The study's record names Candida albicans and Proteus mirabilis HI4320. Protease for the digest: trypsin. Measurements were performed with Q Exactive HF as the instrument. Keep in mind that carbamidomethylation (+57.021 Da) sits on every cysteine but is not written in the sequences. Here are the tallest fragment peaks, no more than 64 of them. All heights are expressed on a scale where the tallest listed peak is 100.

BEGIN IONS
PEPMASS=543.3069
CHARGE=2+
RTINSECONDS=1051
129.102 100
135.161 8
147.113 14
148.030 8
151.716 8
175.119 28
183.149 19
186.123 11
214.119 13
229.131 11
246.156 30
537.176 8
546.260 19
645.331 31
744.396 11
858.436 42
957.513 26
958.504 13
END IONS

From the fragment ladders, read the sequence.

The precursor ion (m/z 543.3069, charge 2+) has a neutral mass of 1084.599 Da.

The y series goes from the C-terminus, and its starting value is water plus a proton (19.018):
y1 175.119: +156.101 = R
y2 246.156: +71.037 = A
y? 546.260: +300.104 = a gap that may be H + Y, or N + W (this step gives no order)
y? 645.331: +99.071 = V
y? 744.396: +99.065 = V
y? 858.436: +114.040 = N
y? 957.513: +99.077 = V
Between the last y ion and the whole peptide (MH+): 128.09 = K

Together the steps give KVNVV{300.104}AR, with each open stretch written as its mass.

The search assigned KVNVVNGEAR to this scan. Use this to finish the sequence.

300.104: NGE, 300.107 by calculation
The whole peptide comes to 1084.599 Da, against 1084.599 measured.

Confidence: confident
Ion assignments: y1 = 175.119 | y2 = 246.156 | y5 = 546.260 | y6 = 645.331 | y7 = 744.396 | y8 = 858.436 | y9 = 957.513 | y2-NH3 = 229.131 | internal VN-CO = 186.123 | internal VN = 214.119